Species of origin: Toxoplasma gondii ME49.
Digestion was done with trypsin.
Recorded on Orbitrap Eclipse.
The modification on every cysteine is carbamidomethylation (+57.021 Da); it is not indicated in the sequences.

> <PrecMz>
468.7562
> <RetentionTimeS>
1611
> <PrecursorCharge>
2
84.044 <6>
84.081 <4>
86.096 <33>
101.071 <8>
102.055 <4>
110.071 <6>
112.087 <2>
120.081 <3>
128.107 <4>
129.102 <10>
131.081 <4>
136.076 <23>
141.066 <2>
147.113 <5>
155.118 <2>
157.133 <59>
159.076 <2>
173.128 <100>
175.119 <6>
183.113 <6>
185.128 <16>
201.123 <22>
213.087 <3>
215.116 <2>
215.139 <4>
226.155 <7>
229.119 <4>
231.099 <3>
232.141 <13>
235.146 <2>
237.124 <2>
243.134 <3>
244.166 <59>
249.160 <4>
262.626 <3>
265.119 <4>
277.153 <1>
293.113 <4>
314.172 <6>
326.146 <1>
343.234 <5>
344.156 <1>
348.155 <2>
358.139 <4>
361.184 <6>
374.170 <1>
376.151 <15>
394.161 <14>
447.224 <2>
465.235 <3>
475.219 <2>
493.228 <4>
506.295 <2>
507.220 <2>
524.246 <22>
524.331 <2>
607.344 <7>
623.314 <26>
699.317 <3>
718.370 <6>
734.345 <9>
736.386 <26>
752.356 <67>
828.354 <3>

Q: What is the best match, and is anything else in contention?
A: TVETYVPK (confidence 0.99)

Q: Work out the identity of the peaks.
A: 147.113 (y1) | 244.166 (y2) | 343.234 (y3) | 506.295 (y4) | 607.344 (y5) | 736.386 (y6) | 201.123 (b2) | 129.102 (y1-H2O) | 226.155 (y2-H2O) | 718.370 (y6-H2O) | 183.113 (b2-H2O) | 173.128 (a2) | 376.151 (internal ETY-H2O) | 394.161 (internal ETY) | 493.228 (internal VETY) | 84.044 (imm. E-H2O) | 84.081 (imm. K-NH3) | 102.055 (imm. E) | 136.076 (imm. Y)
Probable second peptide in the scan: AIEVYEGR, 2+, precursor 468.74. Ions: 175.119 (y1) | 185.128 (b2) | 232.141 (y2) | 314.172 (b3) | 361.184 (y3) | 524.246 (y4) | 623.314 (y5) | 752.356 (y6)